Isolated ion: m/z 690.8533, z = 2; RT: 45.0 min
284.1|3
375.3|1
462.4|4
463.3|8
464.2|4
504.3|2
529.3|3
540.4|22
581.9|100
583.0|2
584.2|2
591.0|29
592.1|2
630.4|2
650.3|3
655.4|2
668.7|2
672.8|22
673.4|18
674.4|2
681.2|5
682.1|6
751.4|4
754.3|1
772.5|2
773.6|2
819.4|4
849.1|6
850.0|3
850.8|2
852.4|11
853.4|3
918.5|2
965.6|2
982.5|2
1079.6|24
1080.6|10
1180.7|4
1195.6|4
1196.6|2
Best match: ISTPYEVSEISR (99%)
Modified residues: none
Monoisotopic mass: 1379.6933 Da
Intensity explained: 69%
Bond coverage: 6 of 11
Taxon: Clostridioides difficile
Precursor neutral mass: 1379.692 Da
Assignments: y3 +ISR 375.3, y4 +E 504.3, y7 +EVS 819.4, y8 +Y 982.5, y9 +P 1079.6, y9++ 540.4, y10 +T 1180.7, y10++ 591.0, y10-H2O++ 581.9, b3-H2O 284.1, b7-H2O 772.5, b6-H2O or y6-NH3 673.4, precursor-H2O++ 682.1, y9 isotope 1080.6

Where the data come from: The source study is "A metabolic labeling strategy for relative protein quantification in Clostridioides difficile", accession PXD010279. The sample is from Clostridioides difficile 630. The sample: strain: 630Δerm; material: cells; extract: cytosolic protein fraction; medium: brain heart infusion (BHI) complex medium; time: late exponential phase; internal standard: 15N-labelled cells grown on 15N-CDCM. The digestion used trypsin. Spectra from LTQ Orbitrap Velos, fragmentation method CID. The fragment scans are low resolution (about ±0.5 m/z).